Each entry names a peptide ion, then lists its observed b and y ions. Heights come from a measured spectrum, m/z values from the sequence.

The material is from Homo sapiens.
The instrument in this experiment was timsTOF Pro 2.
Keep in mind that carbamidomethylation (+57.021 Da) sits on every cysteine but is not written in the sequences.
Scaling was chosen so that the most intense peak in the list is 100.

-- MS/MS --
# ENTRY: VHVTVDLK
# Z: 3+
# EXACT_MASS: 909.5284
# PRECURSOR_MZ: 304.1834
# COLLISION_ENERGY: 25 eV
Mass;I(rel) [%];label
237.13;100.0;b2
260.20;19.5;y2
336.20;46.5;b3
375.22;45.6;y3
437.25;27.4;b4
474.29;25.5;y4
575.34;28.3;y5

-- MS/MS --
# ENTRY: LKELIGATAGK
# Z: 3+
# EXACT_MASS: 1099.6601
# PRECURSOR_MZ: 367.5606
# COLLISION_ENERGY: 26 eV
Mass;I(rel) [%];label
371.23;61.6;b3
376.22;97.1;y4
447.26;42.7;y5
484.31;60.9;b4
504.28;100.0;y6
617.36;47.8;y7
859.49;51.5;y9

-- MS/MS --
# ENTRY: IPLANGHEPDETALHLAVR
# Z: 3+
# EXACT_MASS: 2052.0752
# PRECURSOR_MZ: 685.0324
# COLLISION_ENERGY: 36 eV
Mass;I(rel) [%];label
440.77;60.2;y8^2
595.37;39.8;y5
675.85;54.7;y12^2
708.45;58.6;y6
865.43;100.0;y16^2
921.98;22.7;y17^2
970.50;91.4;y18^2
1658.82;7.0;y15

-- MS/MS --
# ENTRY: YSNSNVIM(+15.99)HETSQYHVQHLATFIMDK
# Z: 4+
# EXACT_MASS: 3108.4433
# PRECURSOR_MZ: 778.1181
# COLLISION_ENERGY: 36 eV
Mass;I(rel) [%];label
506.26;66.1;y4
566.22;86.4;b5
665.29;50.0;b6
720.38;96.6;y12^2
754.38;50.8;y6
778.37;69.5;b7
835.86;73.7;b14^2
865.94;66.1;y14^2
938.50;44.1;y8
959.98;100.0;y16^2
1024.50;91.5;y17^2
1166.55;70.4;y19^2
1272.62;47.5;y21^2

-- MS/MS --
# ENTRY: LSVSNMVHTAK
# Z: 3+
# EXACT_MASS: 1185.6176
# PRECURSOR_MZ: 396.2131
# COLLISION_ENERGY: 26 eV
Mass;I(rel) [%];label
319.20;84.0;y3
444.22;82.2;y8^2
456.26;89.9;y4
493.76;41.4;y9^2
537.27;13.6;y10^2
555.32;62.7;y5
632.31;81.1;b6
686.37;100.0;y6
800.41;44.4;y7
887.44;55.0;y8
986.51;39.6;y9

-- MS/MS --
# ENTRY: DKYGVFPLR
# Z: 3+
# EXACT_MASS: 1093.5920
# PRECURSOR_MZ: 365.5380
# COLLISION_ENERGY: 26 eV
Mass;I(rel) [%];label
193.13;23.3;y3^2
282.14;9.9;b5^2
385.26;100.0;y3
464.21;30.7;b4
532.32;19.7;y4
563.28;17.0;b5
688.41;21.8;y6

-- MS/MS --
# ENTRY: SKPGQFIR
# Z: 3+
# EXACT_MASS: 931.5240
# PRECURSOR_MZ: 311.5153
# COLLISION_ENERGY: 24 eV
Mass;I(rel) [%];label
216.13;48.6;b2
288.20;50.0;y2
359.21;27.7;y6^2
435.27;50.0;y3
498.27;19.1;b5
563.33;31.4;y4
620.35;100.0;y5
717.40;25.0;y6